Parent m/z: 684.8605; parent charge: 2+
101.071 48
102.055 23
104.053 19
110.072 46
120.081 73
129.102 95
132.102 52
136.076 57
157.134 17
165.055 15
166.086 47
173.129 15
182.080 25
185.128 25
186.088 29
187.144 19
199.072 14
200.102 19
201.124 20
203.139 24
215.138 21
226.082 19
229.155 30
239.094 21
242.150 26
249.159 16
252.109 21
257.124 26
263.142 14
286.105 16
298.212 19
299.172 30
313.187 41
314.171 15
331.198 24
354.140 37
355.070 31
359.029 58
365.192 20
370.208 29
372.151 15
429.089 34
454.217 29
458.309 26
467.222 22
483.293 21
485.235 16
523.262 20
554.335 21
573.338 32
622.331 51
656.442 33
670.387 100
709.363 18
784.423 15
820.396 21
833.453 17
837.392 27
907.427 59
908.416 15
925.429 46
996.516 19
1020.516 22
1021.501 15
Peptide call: NHLSAVSESIQAL 99%
PTMs: none; Monoisotopic mass: 1367.7045 Da; Share of listed intensity explained: 31%; Bond coverage: 8 of 12; Protein's organism: Homo sapiens; Neutral mass: 1367.706 Da; Order not fixed by the main ion series: N1-H2, S4-A5, E8-I10
Assignments:
imm. Q: 101.07
imm. E: 102.06
imm. H: 110.07
y1: 132.10
y2-H2O: 185.13
y2: 203.14
b2: 252.11
y3-H2O: 313.19
y3-NH3: 314.17
y3: 331.20
b3: 365.19
b9-H2O(2+): 454.22
b5: 523.26
b6: 622.33
b7: 709.36
b8-H2O: 820.40
b9-H2O: 907.43
b9-NH3: 908.42
b10-H2O: 1020.52
b10-NH3: 1021.50

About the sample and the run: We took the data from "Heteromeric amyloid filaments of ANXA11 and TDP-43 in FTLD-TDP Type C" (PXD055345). Sample origin: Homo sapiens. Digest: chymotrypsin. The fragmentation method was HCD, and the measurements were made on Q Exactive Plus.